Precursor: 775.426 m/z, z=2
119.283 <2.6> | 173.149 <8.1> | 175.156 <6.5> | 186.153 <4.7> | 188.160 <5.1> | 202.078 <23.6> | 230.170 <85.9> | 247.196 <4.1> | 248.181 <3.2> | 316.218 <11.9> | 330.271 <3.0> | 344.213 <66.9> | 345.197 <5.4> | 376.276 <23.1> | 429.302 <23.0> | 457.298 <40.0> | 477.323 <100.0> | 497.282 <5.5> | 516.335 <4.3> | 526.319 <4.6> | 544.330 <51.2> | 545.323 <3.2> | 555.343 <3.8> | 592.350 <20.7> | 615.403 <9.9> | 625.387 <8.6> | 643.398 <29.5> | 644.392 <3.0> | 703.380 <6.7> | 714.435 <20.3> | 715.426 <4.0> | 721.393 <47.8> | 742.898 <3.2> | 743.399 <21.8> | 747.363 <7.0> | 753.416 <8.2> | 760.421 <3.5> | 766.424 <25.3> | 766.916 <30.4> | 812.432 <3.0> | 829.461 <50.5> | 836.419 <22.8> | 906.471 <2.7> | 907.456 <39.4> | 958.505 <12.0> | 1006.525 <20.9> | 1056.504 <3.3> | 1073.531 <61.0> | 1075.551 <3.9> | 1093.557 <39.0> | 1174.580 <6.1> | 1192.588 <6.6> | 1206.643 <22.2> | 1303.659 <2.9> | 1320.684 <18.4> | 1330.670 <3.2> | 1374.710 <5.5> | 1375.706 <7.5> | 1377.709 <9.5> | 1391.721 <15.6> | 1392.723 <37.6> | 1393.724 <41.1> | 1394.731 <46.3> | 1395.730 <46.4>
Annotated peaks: [(376.276, "y1"), (477.323, "y2"), (592.350, "y3"), (721.393, "y4"), (836.419, "y5"), (907.456, "y6"), (1006.525, "y7"), (1093.557, "y8"), (1206.643, "y9"), (344.213, "b1"), (457.298, "b2"), (544.330, "b3"), (643.398, "b4"), (714.435, "b5"), (829.461, "b6"), (958.505, "b7"), (1073.531, "b8"), (1174.580, "b9"), (703.380, "y4-18"), (1075.551, "y8-18"), (526.319, "b3-18"), (625.387, "b4-18"), (812.432, "b6-17"), (1056.504, "b8-17"), (316.218, "a1"), (429.302, "a2"), (516.335, "a3"), (615.403, "a4"), (766.424, "prec-18(2+)"), (766.916, "prec-17(2+)"), (230.170, "whole tag")]
Ranked matches:
* [TMT6plex]-NLSVAN[Deamidated]EDTK[TMT6plex] [99%]
Chemical formula: C60[13C]8H114N14[15N]2O24
Theoretical neutral mass: 1548.8401 Da
Share of listed intensity explained: 71%
Cleavages seen: 9 of 9
Residues whose order the peaks leave open: none

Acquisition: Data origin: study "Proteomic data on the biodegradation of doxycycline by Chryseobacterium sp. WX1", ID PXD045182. The analysed material came from Chryseobacterium sp. P567. Conditions of this sample: strain: WX1; material: cells; time: 24 h; medium: doxycycline degradation medium. The digesting enzyme was trypsin. How were the spectra acquired? On Orbitrap Exploris 480, using HCD.